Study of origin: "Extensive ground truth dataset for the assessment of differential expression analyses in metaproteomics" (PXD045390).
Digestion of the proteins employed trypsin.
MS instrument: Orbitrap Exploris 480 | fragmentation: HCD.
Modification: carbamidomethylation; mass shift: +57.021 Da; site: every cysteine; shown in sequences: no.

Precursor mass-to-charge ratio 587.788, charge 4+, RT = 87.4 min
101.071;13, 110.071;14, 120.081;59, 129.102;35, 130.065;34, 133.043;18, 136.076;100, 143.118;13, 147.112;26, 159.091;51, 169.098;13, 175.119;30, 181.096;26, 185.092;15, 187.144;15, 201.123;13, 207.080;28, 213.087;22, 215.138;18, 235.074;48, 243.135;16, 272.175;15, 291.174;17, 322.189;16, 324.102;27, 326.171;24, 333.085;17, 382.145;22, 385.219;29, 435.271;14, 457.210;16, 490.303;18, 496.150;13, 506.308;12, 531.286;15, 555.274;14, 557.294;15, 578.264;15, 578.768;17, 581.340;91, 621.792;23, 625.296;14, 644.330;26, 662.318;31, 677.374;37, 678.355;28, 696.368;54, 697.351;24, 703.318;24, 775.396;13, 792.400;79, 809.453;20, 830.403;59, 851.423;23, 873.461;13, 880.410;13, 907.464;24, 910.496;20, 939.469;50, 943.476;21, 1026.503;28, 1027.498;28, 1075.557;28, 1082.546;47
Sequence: ADKEISWIYCGDTIDPVHTK
P(correct): 99%
Mods: only the fixed ones | Calculated mass: 2347.1154 Da | Matched intensity: 52% | Termini: one end was not made by the enzyme | Residues whose order the peaks leave open: A1-I5, G11-D12, P16-V17, H18-T19
Fragment assignments:
  110.071 immonium H
  129.102 y1-H2O
  133.043 immonium C(cam)
  136.076 immonium Y
  147.112 y1
  159.091 immonium W
  185.092 int DP-CO
  187.144 int TI-CO
  201.123 int IS
  213.087 int DP
  215.138 int TI
  243.135 int EI
  291.174 y5(2+)
  324.102 int YC
  326.171 int IDP
  333.085 int CGD
  385.219 y3
  496.150 int YCGD
  557.294 b5
  581.340 y5
  621.792 y11(2+)
  644.330 b6
  678.355 y6-H2O
  696.368 y6
  703.318 y12(2+)
  809.453 y7
  830.403 b7
  910.496 y8
  943.476 b8
  1082.546 y10